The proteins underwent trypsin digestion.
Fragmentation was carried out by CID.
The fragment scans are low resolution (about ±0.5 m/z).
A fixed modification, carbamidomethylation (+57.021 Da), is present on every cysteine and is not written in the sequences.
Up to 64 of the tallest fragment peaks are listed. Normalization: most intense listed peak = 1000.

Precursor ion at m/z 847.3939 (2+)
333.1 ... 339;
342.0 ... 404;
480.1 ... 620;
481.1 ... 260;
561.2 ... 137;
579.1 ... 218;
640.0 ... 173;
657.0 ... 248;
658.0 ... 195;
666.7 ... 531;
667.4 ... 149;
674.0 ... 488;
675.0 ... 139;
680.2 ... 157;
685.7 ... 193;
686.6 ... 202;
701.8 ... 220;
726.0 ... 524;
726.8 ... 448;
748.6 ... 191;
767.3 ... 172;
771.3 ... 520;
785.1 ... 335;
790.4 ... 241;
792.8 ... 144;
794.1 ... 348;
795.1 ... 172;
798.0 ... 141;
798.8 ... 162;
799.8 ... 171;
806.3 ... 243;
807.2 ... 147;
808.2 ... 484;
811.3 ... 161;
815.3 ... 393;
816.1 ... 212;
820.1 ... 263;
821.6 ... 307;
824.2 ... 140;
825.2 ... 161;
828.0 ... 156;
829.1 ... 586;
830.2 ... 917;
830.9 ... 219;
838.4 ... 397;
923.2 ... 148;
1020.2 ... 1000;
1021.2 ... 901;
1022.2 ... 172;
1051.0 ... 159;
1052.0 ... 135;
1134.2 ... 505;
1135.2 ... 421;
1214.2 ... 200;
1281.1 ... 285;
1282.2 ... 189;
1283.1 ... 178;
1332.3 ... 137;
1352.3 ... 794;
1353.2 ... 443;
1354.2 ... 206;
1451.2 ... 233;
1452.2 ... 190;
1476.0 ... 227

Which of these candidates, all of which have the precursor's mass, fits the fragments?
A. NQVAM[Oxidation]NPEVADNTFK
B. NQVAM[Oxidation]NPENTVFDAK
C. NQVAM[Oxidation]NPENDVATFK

Candidate B.

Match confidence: very high, 99%
Peak labels: 333.1 (y3), 342.0 (b3), 480.1 (y4), 481.1 (y4 M+1), 579.1 (y5), 657.0 (b6-NH3), 674.0 (b6), 675.0 (b6 M+1), 680.2 (y6), 726.0 (y13++), 771.3 (b7), 790.4 (y14++), 794.1 (y7), 795.1 (y7 M+1), 838.4 (precursor-H2O++), 923.2 (y8), 1020.2 (y9), 1134.2 (y10), 1135.2 (y10 M+1), 1214.2 (b11), 1281.1 (y11), 1282.2 (y11 M+1), 1352.3 (y12), 1353.2 (y12 M+1)